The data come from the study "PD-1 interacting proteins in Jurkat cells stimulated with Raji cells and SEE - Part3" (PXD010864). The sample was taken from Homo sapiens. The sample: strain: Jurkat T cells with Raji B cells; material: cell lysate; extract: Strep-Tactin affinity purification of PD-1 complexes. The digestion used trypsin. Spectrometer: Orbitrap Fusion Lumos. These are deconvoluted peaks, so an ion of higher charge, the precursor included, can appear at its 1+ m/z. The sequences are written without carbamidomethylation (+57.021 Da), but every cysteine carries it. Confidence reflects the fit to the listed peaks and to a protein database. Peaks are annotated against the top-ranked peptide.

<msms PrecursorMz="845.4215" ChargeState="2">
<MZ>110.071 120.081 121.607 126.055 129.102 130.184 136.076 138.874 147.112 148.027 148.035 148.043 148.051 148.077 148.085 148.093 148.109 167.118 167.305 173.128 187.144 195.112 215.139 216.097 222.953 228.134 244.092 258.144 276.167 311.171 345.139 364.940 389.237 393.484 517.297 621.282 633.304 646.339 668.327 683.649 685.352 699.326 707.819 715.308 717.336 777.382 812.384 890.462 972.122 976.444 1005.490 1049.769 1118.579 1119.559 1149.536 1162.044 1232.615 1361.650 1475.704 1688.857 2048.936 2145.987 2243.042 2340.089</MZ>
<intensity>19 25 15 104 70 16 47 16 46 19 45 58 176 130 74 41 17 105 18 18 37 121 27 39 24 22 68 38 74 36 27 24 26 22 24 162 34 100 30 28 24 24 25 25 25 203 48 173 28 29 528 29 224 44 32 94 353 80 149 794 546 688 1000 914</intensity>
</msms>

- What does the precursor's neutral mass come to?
  1688.828 Da, found by subtracting 1.00728 from the m/z and multiplying the difference by 2.

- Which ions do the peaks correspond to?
  y1-H2O 129.102 | y1 147.112 | a2 187.144 | b2 215.139 | y2-H2O 258.144 | b3-H2O 311.171 | internal TNE 345.139 | y3 389.237 | y4 517.297 | y5 646.339 | b6-NH3 668.327 | b6 685.352 | y6 777.382 | y7 890.462 | y8 1005.490 | y9 1118.579 | y10 1232.615 | y11 1361.650 | y12 1475.704

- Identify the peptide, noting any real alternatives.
  LTNENLDLMEQLEK [very strong, 99%]

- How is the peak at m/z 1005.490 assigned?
  The m/z 1005.490 peak is y8, meaning the last 8 residues (DLMEQLEK), charge 1+.

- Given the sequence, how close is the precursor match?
  The deviation from the calculated m/z of 845.4218 is -0.4 ppm.

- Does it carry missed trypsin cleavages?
  Zero missed sites.

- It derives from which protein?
  Unconventional myosin-Va (MYO5A, Q9Y4I1), residues 1408 to 1421.